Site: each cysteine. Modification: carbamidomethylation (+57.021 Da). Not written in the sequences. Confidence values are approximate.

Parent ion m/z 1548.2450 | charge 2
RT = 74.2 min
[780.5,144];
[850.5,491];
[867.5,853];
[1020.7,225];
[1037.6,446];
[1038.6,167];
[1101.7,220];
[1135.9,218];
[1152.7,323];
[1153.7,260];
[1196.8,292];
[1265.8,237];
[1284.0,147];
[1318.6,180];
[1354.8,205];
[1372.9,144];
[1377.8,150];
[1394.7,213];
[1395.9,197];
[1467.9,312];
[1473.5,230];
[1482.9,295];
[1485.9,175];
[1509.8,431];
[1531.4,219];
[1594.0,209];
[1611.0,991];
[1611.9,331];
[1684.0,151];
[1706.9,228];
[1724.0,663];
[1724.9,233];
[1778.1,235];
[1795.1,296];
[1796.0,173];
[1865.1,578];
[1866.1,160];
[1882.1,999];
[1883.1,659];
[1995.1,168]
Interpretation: ATDLQSIQDEISALTDEIDGISNRTEFN
Posterior probability: 90%
Calculated mass: 3094.4578 Da
Mass error: +5.7 ppm
Backbone bonds with an ion: 12 of 27
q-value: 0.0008
Source protein: Flagellin (hag, P02968)
Residues: 106-133
Termini: one end was not made by the enzyme
Order not shown by the fragments: A1-E10, G20-I21, N23-N28
Peak identities:
780.5 → y6
850.5 → y7-NH3
867.5 → y7
1020.7 → y9-NH3
1037.6 → y9
1038.6 → y9 iso1
1101.7 → b10
1152.7 → y10
1153.7 → y10 iso1
1196.8 → b11-H2O
1265.8 → y11
1354.8 → b13-H2O
1372.9 → b13
1377.8 → y12-NH3
1394.7 → y12
1395.9 → y12 iso1
1467.9 → b14-H2O
1485.9 → b14
1509.8 → y13
1594.0 → y14-NH3
1611.0 → y14
1611.9 → y14 iso1
1684.0 → b16-H2O
1706.9 → y15-NH3
1724.0 → y15
1724.9 → y15 iso1
1778.1 → y16-NH3
1795.1 → y16
1796.0 → y16 iso1
1865.1 → y17-NH3
1866.1 → y17-NH3 iso1
1882.1 → y17
1883.1 → y17 iso1
1995.1 → y18

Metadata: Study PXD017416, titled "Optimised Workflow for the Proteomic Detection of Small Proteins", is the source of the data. Material from Bacillus subtilis subsp. subtilis str. 168 was analysed. Sample conditions: strain: 168 trp+; material: cells (intracellular proteins); extract: Lys-C digest; method: LTQ Orbitrap Elite, CID. Dissociation method: CID. MS2 resolution: low (0.5 m/z tolerance).